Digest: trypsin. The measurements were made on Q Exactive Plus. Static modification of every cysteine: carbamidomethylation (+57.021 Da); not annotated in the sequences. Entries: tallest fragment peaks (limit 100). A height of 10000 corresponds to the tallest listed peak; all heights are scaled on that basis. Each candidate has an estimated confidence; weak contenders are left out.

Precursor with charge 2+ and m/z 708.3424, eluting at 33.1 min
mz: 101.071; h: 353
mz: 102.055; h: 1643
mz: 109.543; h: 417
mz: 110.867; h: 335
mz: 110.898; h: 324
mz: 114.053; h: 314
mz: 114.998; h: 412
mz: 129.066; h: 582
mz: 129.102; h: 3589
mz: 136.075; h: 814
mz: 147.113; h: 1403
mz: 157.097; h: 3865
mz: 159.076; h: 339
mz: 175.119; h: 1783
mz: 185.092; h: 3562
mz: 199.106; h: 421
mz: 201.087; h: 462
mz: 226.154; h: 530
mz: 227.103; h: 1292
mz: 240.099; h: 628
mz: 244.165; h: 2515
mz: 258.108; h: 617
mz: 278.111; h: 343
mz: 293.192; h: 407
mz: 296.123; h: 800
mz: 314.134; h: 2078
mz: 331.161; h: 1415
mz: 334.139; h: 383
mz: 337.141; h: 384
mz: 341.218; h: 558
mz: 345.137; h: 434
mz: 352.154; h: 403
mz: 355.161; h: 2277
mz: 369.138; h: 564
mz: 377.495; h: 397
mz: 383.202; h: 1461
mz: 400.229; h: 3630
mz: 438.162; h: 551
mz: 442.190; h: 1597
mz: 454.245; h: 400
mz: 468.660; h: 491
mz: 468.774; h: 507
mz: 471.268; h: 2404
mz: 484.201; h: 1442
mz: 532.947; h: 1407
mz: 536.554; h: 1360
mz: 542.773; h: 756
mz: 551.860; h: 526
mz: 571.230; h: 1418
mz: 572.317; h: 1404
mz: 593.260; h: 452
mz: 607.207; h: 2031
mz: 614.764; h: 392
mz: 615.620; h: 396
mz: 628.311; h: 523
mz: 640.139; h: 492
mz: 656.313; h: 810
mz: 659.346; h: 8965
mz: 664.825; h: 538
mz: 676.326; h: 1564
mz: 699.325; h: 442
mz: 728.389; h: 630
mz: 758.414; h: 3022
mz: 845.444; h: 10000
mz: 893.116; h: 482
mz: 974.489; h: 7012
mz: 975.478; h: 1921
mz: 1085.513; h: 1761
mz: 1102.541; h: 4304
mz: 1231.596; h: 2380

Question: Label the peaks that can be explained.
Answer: y1 +R at 175.119, y3 +PQ at 400.229, y4 +A at 471.268, y5 +T at 572.317, y6 +S at 659.346, y7 +V at 758.414, y8 +S at 845.444, y9 +E at 974.489, y10 +Q at 1102.541, y11 +E at 1231.596, y12^2 +P at 664.825, b2 +SP at 185.092, b3 +E at 314.134, b4 +Q at 442.190, b5 +E at 571.230, y3-NH3 at 383.202, y4-NH3 at 454.245, y10-NH3 at 1085.513, y10-H2O^2 at 542.773, y12-NH3^2 at 656.313, b3-H2O at 296.123, a2 at 157.097, int. PE-CO at 199.106, int. PE at 227.103, int. EQ-H2O at 240.099, int. EQ at 258.108, int. QES at 345.137, int. PEQ at 355.161, int. PEQE at 484.201, imm Q at 101.071, imm E at 102.055

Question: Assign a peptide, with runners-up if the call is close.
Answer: SPEQESVSTAPQR, confident

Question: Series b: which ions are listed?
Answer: b2, b3, b4 and b5.

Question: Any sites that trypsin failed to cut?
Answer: Zero.

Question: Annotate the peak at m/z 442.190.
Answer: m/z 442.190 is b4: the first 4 residues (SPEQ), charge 1+.